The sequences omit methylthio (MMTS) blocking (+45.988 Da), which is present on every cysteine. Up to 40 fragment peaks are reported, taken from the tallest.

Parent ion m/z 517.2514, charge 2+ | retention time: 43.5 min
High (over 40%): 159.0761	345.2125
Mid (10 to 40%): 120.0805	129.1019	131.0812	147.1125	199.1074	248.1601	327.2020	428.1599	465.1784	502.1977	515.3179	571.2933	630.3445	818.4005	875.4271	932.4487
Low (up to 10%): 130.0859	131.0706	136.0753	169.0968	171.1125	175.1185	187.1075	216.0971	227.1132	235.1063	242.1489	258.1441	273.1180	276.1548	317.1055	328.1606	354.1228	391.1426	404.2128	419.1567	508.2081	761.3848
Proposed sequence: TGGGMDGLPTK
Confidence: 99%
Elemental formula: C42H72N12O16S; Precursor error: -2.7 ppm; Intensity explained: 71%; Cleavages seen: 9 of 10; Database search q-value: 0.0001; Species: Marchantia polymorpha
Ions assigned: y1 (147.1125), y2 (248.1601), y3 (345.2125), y5 (515.3179), y6 (630.3445), y7 (761.3848), y8 (818.4005), y9 (875.4271), y10 (932.4487), b2 (159.0761), b3 (216.0971), b4 (273.1180), y1-18 (129.1019), y1-17 (130.0859), y3-18 (327.2020), a2 (131.0812), int. GL (171.1125), int. PT (199.1074)

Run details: Sample source (organism): Marchantia polymorpha. Digestion of the proteins employed trypsin. Instrument: Orbitrap Exploris 480; fragmentation: HCD.